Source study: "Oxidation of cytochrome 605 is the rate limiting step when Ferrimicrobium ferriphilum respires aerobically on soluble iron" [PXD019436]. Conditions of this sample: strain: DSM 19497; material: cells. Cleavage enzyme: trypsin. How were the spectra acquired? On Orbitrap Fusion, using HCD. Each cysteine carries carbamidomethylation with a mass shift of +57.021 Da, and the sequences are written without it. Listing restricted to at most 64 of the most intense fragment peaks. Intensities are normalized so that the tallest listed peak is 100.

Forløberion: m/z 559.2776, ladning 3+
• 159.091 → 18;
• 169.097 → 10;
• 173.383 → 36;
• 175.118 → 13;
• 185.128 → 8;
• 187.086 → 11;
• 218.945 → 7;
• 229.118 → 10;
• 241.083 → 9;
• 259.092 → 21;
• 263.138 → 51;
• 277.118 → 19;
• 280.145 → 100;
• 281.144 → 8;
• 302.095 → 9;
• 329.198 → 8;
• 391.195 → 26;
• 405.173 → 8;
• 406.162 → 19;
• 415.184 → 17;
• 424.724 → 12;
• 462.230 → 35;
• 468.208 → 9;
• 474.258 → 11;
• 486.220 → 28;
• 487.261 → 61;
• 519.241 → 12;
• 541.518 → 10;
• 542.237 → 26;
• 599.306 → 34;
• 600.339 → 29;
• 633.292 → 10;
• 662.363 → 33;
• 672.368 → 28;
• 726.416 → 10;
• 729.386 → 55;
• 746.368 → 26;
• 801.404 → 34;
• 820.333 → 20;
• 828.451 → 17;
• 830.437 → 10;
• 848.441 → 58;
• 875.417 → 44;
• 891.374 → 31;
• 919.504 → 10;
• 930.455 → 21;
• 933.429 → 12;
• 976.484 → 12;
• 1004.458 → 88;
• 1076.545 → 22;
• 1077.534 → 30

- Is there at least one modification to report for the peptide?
  Yes, it carries deamidation on N3 and deamidation on Q9.

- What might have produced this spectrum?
  IAN[Deamidated]GEIFEQ[Deamidated]IPASER (high)

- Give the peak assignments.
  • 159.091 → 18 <unassigned>;
• 169.097 → 10 <internal PA>;
• 173.383 → 36 <unassigned>;
• 175.118 → 13 <y1>;
• 185.128 → 8 <b2>;
• 187.086 → 11 <unassigned>;
• 218.945 → 7 <unassigned>;
• 229.118 → 10 <unassigned>;
• 241.083 → 9 <internal EQ[Deamidated]-H2O>;
• 259.092 → 21 <internal EQ[Deamidated]>;
• 263.138 → 51 <unassigned>;
• 277.118 → 19 <internal FE>;
• 280.145 → 100 <y5++>;
• 281.144 → 8 <unassigned>;
• 302.095 → 9 <unassigned>;
• 329.198 → 8 <unassigned>;
• 391.195 → 26 <y3>;
• 405.173 → 8 <unassigned>;
• 406.162 → 19 <internal FEQ[Deamidated]>;
• 415.184 → 17 <internal N[Deamidated]GEI>;
• 424.724 → 12 <unassigned>;
• 462.230 → 35 <y4>;
• 468.208 → 9 <b5-H2O>;
• 474.258 → 11 <unassigned>;
• 486.220 → 28 <b5>;
• 487.261 → 61 <unassigned>;
• 519.241 → 12 <unassigned>;
• 541.518 → 10 <unassigned>;
• 542.237 → 26 <unassigned>;
• 599.306 → 34 <b6>;
• 600.339 → 29 <unassigned>;
• 633.292 → 10 <unassigned>;
• 662.363 → 33 <unassigned>;
• 672.368 → 28 <y6>;
• 726.416 → 10 <unassigned>;
• 729.386 → 55 <unassigned>;
• 746.368 → 26 <b7>;
• 801.404 → 34 <y7>;
• 820.333 → 20 <unassigned>;
• 828.451 → 17 <unassigned>;
• 830.437 → 10 <unassigned>;
• 848.441 → 58 <unassigned>;
• 875.417 → 44 <b8>;
• 891.374 → 31 <unassigned>;
• 919.504 → 10 <unassigned>;
• 930.455 → 21 <y8>;
• 933.429 → 12 <unassigned>;
• 976.484 → 12 <unassigned>;
• 1004.458 → 88 <b9>;
• 1076.545 → 22 <unassigned>;
• 1077.534 → 30 <y9>

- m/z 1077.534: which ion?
  The signal at m/z 1077.534 corresponds to y9, namely the last 9 residues (FEQIPASER), charge 1+.